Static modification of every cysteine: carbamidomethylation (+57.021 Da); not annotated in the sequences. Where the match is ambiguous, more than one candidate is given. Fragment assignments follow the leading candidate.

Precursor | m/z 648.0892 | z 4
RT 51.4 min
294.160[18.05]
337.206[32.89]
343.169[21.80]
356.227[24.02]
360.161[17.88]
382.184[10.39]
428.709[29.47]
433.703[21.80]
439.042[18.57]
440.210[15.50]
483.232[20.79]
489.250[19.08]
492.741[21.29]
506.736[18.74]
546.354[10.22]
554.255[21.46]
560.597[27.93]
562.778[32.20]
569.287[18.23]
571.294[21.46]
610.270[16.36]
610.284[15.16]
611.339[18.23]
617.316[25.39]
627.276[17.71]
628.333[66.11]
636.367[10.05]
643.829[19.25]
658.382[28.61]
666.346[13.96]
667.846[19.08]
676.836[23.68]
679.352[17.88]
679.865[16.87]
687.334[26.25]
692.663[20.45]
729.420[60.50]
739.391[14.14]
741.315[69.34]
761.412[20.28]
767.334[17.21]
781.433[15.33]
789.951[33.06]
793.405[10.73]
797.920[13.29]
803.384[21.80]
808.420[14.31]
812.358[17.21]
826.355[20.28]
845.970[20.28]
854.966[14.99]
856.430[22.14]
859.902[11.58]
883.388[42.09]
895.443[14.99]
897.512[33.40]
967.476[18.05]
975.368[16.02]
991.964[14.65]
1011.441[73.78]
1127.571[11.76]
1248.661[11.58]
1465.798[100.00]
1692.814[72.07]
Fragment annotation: 658.382 [y7], 729.420 [y8], 897.512 [y10], 1127.571 [y12], 628.333 [y13++], 1465.798 [y15], 789.951 [y16++], 294.160 [b3], 610.270 [b7], 741.315 [b8], 812.358 [b9], 883.388 [b10], 1011.441 [b11], 562.778 [b12++], 667.846 [b14++], 1692.814 [b17], 895.443 [b18++], 781.433 [y16-NH3++], 554.255 [b12-NH3++], 643.829 [prec-NH3++++], 569.287 [internal PIKDD], 666.346 [internal PIKDDP]
Best candidate: GVHAMGGMAAQIPIKDDPAANAAALAK
Reliability: confident
Modified residues: none; Chemical formula: C111H185N33O34S2; Theoretical neutral mass: 2588.3203 Da; Error: +2.8 ppm; Intensity explained: 50%; Bonds covered: 13 of 26; Protein: Malate synthase (MS1, Q6X898); Order taken from the database: G1-H3, A4-G7, P13-I14, N21-K27

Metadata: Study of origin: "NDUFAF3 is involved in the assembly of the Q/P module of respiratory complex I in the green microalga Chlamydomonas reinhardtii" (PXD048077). The sample under study is from Chlamydomonas reinhardtii. Sample details: material: purified mitochondria; extract: immunoprecipitation eluate. The enzyme used for digestion was trypsin. Spectrometer: Q Exactive.